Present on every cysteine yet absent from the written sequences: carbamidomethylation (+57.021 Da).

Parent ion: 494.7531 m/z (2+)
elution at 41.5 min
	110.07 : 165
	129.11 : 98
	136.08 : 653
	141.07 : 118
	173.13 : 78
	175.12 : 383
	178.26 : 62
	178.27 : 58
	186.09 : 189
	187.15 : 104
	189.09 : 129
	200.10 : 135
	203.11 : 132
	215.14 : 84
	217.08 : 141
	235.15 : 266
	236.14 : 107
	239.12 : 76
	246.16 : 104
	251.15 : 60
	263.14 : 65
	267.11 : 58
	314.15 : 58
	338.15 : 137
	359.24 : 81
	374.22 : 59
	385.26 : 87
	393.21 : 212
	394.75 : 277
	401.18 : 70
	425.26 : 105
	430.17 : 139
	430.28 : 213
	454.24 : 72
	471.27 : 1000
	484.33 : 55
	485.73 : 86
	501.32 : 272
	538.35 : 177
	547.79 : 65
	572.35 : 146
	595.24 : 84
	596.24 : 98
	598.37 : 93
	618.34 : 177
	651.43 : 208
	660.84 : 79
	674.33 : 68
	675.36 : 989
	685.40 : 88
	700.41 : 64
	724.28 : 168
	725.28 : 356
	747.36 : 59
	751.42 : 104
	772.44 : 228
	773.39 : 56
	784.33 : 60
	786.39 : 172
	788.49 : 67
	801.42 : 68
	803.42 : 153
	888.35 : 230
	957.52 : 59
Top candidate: GGAQGFPQAR, probability 99%
Theoretical neutral mass: 987.4886 Da | Precursor error: +3.1 ppm | Intensity explained: 33% | Cleavages seen: 7 of 9 | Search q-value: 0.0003 | From protein: Transcriptional regulator protein (RHE_CH00713, Q2KCA7) | Stretches of unproven order: G1-A3
Marked peaks: y1 at 175.12, b3 at 186.09, y2 at 246.16, b4 at 314.15, y3 at 374.22, y4-NH3 at 454.24, y4 at 471.27, y5 at 618.34, y6 at 675.36, y7-NH3 at 786.39, y7 at 803.42
Probably mixed in: AEHLIHLR, 2+, precursor 494.79. Ions: b3 at 338.15, y3 at 425.26, y4 at 538.35, y5 at 651.43, y6 at 788.49

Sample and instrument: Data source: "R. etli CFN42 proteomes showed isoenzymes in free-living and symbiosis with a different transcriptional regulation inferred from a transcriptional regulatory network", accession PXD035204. Organism: Rhizobium etli CFN 42. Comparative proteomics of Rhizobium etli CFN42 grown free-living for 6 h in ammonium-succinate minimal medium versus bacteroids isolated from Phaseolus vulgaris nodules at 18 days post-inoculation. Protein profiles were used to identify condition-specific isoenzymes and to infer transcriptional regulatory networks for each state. Experimental condition: strain: CFN42; material: bacteroids from root nodules; setting: symbiosis with Phaseolus vulgaris; time: 18 days post-inoculation. Protein cleavage by trypsin. Tandem mass spectra were obtained on LTQ by means of HCD fragmentation.